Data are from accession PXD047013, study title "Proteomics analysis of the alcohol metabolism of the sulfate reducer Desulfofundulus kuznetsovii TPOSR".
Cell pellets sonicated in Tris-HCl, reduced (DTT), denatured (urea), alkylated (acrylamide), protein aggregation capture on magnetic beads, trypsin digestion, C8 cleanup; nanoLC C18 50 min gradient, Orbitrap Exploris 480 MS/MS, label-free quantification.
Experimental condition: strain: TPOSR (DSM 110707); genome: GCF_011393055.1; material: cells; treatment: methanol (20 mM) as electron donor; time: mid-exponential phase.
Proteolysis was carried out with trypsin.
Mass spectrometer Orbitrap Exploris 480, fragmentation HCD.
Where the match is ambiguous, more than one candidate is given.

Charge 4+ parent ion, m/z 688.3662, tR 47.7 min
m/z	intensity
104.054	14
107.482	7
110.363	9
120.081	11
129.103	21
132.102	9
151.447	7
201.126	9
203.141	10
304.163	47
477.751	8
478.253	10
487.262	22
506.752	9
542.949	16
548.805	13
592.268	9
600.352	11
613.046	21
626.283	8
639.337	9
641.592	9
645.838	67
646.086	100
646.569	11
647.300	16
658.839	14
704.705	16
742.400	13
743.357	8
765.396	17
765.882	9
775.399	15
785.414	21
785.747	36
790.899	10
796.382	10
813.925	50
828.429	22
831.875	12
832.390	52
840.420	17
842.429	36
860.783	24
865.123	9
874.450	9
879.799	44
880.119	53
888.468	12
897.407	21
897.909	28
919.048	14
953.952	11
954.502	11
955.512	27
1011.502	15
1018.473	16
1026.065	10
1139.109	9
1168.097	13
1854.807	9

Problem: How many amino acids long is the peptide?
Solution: The peptide is 24 residues long.

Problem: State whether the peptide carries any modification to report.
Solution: No, none to report.

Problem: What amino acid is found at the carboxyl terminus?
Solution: Arginine (R).

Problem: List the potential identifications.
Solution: LGPEEITRDIPNVGEEILKDLDER (prob. 99%)

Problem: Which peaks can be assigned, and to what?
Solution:
304.16 y2
647.30 y5
775.40 y6
658.84 y11++
765.40 y13++
813.93 y14++
542.95 y14+++
704.71 y18+++
742.40 y19+++
785.41 y20+++
828.43 y21+++
860.78 y22+++
645.84 y22++++
879.80 y23+++
639.34 b6
1011.50 b9
626.28 int PNVGEE
646.09 y22++++ iso1
785.75 y20+++ iso1